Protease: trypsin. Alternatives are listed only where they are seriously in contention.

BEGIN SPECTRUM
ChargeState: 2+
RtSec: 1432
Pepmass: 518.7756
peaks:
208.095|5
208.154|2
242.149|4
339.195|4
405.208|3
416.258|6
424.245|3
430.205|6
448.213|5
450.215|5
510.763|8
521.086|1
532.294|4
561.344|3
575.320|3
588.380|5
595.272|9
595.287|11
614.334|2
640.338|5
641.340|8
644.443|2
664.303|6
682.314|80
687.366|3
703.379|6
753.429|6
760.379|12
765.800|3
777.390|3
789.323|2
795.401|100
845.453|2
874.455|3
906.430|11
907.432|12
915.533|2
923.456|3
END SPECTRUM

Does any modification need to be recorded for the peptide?
None to report.

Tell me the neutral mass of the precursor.
A neutral mass of 1035.537 Da follows from (m/z − 1.00728) × 2.

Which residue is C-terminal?
That is arginine (R).

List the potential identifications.
LQISFGTDR - 0.99

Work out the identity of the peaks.
795.401: y7, 682.314: y6, 907.432: y8-NH3 isotope, 906.430: y8-NH3, 595.287: y5, 430.205: y4-H2O, 664.303: y6-H2O, 448.213: y4, 242.149: b2, 777.390: y7-H2O, 923.456: y8

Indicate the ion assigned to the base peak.
The peak at m/z 795.401 is y7: the last 7 residues (ISFGTDR), charge 1+.